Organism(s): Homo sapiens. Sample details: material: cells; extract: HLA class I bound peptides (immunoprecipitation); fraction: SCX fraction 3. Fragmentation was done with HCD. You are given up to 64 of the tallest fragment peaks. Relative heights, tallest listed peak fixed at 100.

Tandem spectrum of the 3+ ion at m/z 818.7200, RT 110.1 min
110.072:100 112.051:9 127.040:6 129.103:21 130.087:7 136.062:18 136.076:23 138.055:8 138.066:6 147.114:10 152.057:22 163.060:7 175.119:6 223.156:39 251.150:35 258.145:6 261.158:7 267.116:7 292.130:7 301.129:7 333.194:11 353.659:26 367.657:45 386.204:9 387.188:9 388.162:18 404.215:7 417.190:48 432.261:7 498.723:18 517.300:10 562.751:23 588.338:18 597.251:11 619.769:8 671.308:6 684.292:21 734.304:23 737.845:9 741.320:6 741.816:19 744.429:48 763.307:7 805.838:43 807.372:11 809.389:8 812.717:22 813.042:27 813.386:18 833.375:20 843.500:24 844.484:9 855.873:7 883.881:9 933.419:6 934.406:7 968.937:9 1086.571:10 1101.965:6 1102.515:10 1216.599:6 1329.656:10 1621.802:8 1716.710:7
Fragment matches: {"110.07": "H immonium", "129.10": "y1-H2O+", "130.09": "y1-NH3+", "136.08": "Y immonium", "147.11": "y1+", "223.16": "a2+", "251.15": "b2+", "258.15": "y2-H2O+", "292.13": "YQ internal", "367.66": "b6++", "386.20": "y3-H2O+", "387.19": "y3-NH3+", "404.22": "y3+", "417.19": "b7++", "498.72": "b8++", "517.30": "y4+", "562.75": "b9++", "588.34": "y5+", "597.25": "b5+", "619.77": "b10++", "684.29": "b11++", "734.30": "b6+", "741.32": "b12++", "741.82": "b12++ iso1", "744.43": "y7+", "805.84": "b13++", "812.72": "parent-NH3+++", "833.38": "b7+", "843.50": "y8+", "883.88": "b15++", "933.42": "b16++", "968.94": "b17++", "1086.57": "y10+", "1329.66": "y12+"}
Match: HIDC[Carbamidomethyl]AHVYQNENEVGVAIQEK with an M+1 precursor
Conf.: strong, 90%
Matched intensity: 70%; Bond coverage: 16 of 20; Species: Homo sapiens; Neutral mass: 2453.138 Da (M+1 peak)